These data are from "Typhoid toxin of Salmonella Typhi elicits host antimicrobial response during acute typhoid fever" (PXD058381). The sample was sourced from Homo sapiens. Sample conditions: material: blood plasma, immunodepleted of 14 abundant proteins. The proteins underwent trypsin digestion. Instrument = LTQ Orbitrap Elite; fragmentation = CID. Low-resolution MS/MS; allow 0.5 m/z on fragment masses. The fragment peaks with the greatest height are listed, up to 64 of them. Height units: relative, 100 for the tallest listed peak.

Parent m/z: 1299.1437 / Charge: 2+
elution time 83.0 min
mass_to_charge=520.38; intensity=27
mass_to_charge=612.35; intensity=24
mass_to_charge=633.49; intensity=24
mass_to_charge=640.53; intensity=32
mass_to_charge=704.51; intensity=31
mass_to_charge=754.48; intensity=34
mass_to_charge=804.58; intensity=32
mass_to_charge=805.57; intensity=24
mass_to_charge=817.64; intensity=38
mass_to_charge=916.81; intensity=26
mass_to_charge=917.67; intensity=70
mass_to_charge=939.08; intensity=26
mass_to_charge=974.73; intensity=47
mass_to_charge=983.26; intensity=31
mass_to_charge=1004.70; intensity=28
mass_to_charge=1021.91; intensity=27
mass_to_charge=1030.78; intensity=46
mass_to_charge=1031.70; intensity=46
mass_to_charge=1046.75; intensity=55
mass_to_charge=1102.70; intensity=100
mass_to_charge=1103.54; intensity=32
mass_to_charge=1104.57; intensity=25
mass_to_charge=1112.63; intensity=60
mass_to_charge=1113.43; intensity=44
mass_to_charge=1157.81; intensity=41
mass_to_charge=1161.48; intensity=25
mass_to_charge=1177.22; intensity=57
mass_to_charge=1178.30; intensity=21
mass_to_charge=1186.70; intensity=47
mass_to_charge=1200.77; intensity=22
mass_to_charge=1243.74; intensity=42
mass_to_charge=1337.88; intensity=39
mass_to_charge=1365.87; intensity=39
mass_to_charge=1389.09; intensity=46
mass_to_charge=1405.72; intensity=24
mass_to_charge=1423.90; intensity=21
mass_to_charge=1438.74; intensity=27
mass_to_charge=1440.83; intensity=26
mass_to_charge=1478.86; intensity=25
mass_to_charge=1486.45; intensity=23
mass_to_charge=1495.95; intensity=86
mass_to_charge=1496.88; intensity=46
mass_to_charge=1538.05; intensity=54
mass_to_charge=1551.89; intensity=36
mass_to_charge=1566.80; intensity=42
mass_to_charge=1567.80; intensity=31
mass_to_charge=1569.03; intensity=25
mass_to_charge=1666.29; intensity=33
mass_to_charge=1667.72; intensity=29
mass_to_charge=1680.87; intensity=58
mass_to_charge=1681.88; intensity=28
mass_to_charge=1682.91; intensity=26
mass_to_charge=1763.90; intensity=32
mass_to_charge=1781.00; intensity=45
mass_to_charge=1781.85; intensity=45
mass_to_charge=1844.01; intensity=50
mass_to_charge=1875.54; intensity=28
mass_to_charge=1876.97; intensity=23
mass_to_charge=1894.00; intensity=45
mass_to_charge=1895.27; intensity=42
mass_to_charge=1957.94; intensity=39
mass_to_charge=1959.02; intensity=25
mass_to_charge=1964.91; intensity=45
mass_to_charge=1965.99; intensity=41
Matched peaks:
ion	m/z
y4	520.38
y5	633.49
y6	704.51
y7	817.64
y9	1046.75
y11	1337.88
y12	1438.74
y13	1495.95
y14	1566.80
y15	1680.87
y16	1844.01
y17	1957.94
y19(2+)	1112.63
b5	640.53
b6	754.48
b7	917.67
b9	1102.70
b12	1423.90
b13	1551.89
b15	1781.00
b16	1894.00
b17	1964.91
b17(2+)	983.26
y13-NH3	1478.86
b12-H2O	1405.72
b16-NH3	1876.97
a5	612.35
b9 13C	1103.54
y13 13C	1496.88
y14 13C	1567.80
y15 13C	1681.88
b15 13C	1781.85
y17 13C	1959.02
b17 13C	1965.99
Rank 1: IIFHENYNAGTYQNDIALIEMK
Match confidence: near certain
Formula: C117H177N29O36S | Explained intensity: 57% | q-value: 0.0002 | Protein: Complement factor I (CFI, P05156) | Position in protein: 415-436 | Taxon: Homo sapiens | Observed mass: 2596.273 Da | Stretches of unproven order: I1-F3, H4-E5, N14-D15, I19-K22